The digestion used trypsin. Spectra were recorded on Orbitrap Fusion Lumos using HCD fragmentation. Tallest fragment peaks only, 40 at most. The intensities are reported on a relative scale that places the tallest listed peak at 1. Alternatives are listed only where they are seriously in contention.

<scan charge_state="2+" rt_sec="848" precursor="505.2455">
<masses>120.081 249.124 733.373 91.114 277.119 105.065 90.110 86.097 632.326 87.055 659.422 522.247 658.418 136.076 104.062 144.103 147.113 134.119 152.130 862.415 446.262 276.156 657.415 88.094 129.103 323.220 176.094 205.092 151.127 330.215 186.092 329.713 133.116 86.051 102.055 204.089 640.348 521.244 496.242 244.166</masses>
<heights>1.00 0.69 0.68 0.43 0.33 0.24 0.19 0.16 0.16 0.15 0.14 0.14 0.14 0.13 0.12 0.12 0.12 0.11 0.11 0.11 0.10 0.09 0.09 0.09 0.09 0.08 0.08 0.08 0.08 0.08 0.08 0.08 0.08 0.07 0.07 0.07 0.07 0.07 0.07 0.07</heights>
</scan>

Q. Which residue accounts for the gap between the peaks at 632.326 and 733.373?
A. The interval measures 101.047 and matches threonine (T), residue mass 101.048.

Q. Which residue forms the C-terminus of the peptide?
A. Lysine (K).

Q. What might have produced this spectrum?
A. FETGEGLEK
Estimated probability: 99%
Also possible: nothing close

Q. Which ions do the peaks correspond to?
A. 86.097 = imm. L/I; 102.055 = imm. E; 120.081 = imm. F; 129.103 = y1-H2O; 147.113 = y1; 249.124 = a2; 276.156 = y2; 277.119 = b2; 446.262 = y4; 496.242 = precursor-H2O++; 632.326 = y6; 733.373 = y7; 862.415 = y8

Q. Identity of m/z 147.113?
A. m/z 147.113 represents y1, namely the last residue (K), charge 1+.

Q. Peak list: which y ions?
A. y1, y2, y4, y6, y7 and y8.